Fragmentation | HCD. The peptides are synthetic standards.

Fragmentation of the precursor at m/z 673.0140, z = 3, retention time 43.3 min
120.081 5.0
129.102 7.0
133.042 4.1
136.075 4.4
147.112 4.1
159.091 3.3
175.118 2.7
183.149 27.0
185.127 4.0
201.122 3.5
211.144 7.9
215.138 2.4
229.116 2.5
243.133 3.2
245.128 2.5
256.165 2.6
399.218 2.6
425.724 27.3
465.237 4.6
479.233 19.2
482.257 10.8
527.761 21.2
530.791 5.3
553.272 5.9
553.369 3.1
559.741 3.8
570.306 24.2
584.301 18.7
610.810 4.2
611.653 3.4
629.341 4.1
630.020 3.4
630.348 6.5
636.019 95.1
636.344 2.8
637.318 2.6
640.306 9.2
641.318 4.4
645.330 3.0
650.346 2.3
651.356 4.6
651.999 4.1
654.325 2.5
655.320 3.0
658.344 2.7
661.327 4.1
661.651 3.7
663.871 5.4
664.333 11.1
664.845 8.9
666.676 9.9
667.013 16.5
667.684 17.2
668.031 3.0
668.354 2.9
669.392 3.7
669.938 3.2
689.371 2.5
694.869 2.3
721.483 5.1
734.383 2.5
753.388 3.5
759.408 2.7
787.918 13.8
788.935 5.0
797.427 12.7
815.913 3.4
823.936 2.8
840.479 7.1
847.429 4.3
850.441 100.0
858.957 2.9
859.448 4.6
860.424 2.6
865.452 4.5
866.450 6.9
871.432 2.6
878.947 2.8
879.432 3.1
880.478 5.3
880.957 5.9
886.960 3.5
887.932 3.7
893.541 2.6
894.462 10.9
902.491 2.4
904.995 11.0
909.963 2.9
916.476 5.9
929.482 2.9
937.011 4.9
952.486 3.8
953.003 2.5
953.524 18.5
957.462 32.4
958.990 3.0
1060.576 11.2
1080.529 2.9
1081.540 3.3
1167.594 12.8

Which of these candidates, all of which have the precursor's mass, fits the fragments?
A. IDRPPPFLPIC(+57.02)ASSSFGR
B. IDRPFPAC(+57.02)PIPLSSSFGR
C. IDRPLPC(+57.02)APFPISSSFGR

IDRPFPAC(+57.02)PIPLSSSFGR, labeled B.

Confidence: 0.99
Annotation: y8 = 850.441 | b8 = 957.462 | y8^2 = 425.724 | internal PI-CO = 183.149 | b9^2 = 527.761 | b8^2 = 479.233 | b10^2 = 584.301 | precursor-H2O^3 = 667.013 | b10 = 1167.594 | b7 = 797.427 | y10 = 1060.576 | y6 = 640.306 | internal PI = 211.144 | y5 = 553.272 | y10^2 = 530.791 | Imm-F = 120.081 | y11^2 = 610.810 | b5 = 629.341 | Imm-C(cam) = 133.042 | y17^2 = 952.486 | a2 = 201.122 | y7 = 753.388 | y1 = 175.118 | b7^2 = 399.218 | y12-H2O^2 = 637.318 | b12^2 = 689.371 | internal PF = 245.128 | b2 = 229.116